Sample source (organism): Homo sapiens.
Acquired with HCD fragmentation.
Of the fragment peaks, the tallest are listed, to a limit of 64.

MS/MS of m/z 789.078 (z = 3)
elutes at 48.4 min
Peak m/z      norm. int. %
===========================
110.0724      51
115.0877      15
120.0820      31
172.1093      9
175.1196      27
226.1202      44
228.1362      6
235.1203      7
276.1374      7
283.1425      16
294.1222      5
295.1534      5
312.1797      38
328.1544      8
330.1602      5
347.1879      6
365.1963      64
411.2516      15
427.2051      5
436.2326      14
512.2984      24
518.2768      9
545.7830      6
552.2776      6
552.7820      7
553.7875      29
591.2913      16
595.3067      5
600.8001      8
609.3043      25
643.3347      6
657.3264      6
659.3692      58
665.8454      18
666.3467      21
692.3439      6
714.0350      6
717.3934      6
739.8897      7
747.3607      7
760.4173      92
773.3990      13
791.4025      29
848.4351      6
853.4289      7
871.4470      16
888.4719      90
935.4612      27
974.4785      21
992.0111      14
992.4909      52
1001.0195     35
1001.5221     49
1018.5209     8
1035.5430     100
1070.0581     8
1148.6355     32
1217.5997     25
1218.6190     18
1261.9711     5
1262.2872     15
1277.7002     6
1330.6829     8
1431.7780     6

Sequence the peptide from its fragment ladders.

Charge 3+ and m/z 789.078 put the neutral mass of the precursor at 2364.212 Da.

y series from the C-terminal end, starting value H2O + H+ (19.018):
y1 175.1196: +156.1018 = R
y2 312.1797: +137.0601 = H
y3 411.2516: +99.0719 = V
y4 512.2984: +101.0468 = T
y5 659.3692: +147.0708 = F
y6 760.4173: +101.0481 = T
y7 888.4719: +128.0546 = Q
y8 1035.5430: +147.0711 = F
y9 1148.6355: +113.0925 = L/I
MH+ - last y ion: 1216.58 = a gap, left open

b series, N-terminal residue first, counted from a proton (1.007):
b2 228.1362: +227.1289 = maybe A + R, or L/I + N, or Q + V; order not shown
b3 365.1963: +137.0601 = H
b5 591.2913: +226.0950 = maybe E + P; order not shown
b6 692.3439: +101.0526 = T
b7 791.4025: +99.0586 = V
b8 848.4351: +57.0326 = G
b9 935.4612: +87.0261 = S
b10 992.4909: +57.0297 = G
b12 1217.5997: +225.1088 = maybe P + Q; order not shown
b13 1330.6829: +113.0832 = L/I

Result: <gap 227.1289>H<gap 226.0950>TVGSG<gap 225.1088>LFQTFTVHR, incomplete where a mass is shown. L = Leu or Ile.

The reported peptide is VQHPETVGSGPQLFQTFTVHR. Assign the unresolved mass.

227.1289: VQ, 227.127 by calculation
226.0950: PE, 226.095 by calculation
225.1088: PQ, 225.111 by calculation
Its calculated mass is 2364.197 Da, and the precursor gives 2364.212.

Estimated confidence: confident, 99%
Fragment annotation: H immonium 110.0724, F immonium 120.0820, y_1 175.1196, internal PQ 226.1202, b_2 228.1362, internal HP 235.1203, internal FQ 276.1374, internal GPQ 283.1425, y_2-NH3 295.1534, y_2 312.1797, internal PET 328.1544, b_3-H2O 347.1879, b_3 365.1963, y_3 411.2516, y_7-NH3++ 436.2326, y_4 512.2984, y_8++ 518.2768, b_5 591.2913, b_12-NH3++ 600.8001, b_12++ 609.3043, b_13-NH3++ 657.3264, y_5 659.3692, b_13++ 665.8454, b_13++ M+1 666.3467, b_6 692.3439, y_6 760.4173, b_7-H2O 773.3990, b_7 791.4025, b_8 848.4351, y_7-NH3 871.4470, y_7 888.4719, b_9 935.4612, b_10-H2O 974.4785, y_18-H2O++ 992.0111, b_10 992.4909, y_18++ 1001.0195, y_18++ M+1 1001.5221, y_8-NH3 1018.5209, y_8 1035.5430, y_9 1148.6355, b_12 1217.5997, b_13 1330.6829